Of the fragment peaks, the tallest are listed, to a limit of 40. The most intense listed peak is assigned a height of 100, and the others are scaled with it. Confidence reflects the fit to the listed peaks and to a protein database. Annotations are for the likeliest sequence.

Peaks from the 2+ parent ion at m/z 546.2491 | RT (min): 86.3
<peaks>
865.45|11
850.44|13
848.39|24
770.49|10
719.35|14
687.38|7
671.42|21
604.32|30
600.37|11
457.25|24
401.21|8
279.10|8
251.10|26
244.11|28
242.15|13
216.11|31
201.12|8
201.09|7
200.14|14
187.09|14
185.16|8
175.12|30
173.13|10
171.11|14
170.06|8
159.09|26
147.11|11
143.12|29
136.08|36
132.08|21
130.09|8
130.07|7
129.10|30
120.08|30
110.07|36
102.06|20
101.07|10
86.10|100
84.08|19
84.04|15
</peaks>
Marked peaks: 175.12 = y1 | 457.25 = y4 | 604.32 = y5 | 719.35 = y6 | 848.39 = y7 | 244.11 = b2 | 216.11 = a2 | 84.04 = immonium E-H2O | 101.07 = immonium Q | 102.06 = immonium E | 120.08 = immonium F | 159.09 = immonium W
Hits: {"GWEDFPQGR": "high, 99%"}
PTMs: none
Share of listed intensity explained: 36%
Bonds covered: 5 of 8
Measured neutral mass: 1090.484 Da

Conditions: The sample material stems from Arabidopsis thaliana. The sample: material: seedlings; time: 8 days growth, 6 h biotin labelling; medium: liquid medium; extract: streptavidin-purified biotinylated proteins, on-bead trypsin digest. Proteins were digested with trypsin. These spectra were measured on Q Exactive Plus.